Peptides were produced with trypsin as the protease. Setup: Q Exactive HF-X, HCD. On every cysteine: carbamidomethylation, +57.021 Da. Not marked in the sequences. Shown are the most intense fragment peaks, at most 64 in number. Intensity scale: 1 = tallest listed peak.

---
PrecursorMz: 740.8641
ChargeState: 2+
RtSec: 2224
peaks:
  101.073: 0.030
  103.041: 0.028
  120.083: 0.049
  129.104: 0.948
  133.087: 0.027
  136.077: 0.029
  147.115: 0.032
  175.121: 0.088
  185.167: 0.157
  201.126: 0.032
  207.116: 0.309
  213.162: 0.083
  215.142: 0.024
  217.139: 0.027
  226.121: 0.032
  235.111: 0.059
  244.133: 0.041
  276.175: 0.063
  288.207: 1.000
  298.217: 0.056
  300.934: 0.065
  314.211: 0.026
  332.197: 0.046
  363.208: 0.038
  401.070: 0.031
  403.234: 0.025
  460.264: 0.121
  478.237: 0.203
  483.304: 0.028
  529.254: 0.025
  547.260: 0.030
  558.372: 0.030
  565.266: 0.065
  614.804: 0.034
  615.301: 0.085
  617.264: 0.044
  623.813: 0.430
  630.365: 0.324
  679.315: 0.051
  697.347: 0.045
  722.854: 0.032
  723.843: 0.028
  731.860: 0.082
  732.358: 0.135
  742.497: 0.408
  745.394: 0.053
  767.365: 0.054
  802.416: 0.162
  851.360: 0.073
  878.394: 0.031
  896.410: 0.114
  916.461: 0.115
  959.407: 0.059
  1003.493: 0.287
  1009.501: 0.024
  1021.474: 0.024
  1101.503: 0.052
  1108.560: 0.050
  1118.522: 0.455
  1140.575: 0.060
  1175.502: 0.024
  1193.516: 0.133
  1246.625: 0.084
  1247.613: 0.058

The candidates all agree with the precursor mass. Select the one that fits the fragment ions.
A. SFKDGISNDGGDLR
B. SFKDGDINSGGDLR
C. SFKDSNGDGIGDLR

Choice C, SFKDSNGDGIGDLR.

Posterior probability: 99%
What each peak is: imm F (120.083), y1 (175.121), a2 (207.116), b2 (235.111), internal KD (244.133), internal FK (276.175), y2 (288.207), b3 (363.208), y3 (403.234), b4 (478.237), b5-H2O (547.260), b5 (565.266), y12-H2O 2+ (614.804), y12-NH3 2+ (615.301), y12 2+ (623.813), y6 (630.365), b6 (679.315), y13 2+ (697.347), parent-H2O 2+ (731.860), parent-NH3 2+ (732.358), y7 (745.394), y8 (802.416), b8 (851.360), y9 (916.461), y10 (1003.493), b10 (1021.474), y11-NH3 (1101.503), y11 (1118.522), b12-H2O (1175.502), b12 (1193.516), y12 (1246.625)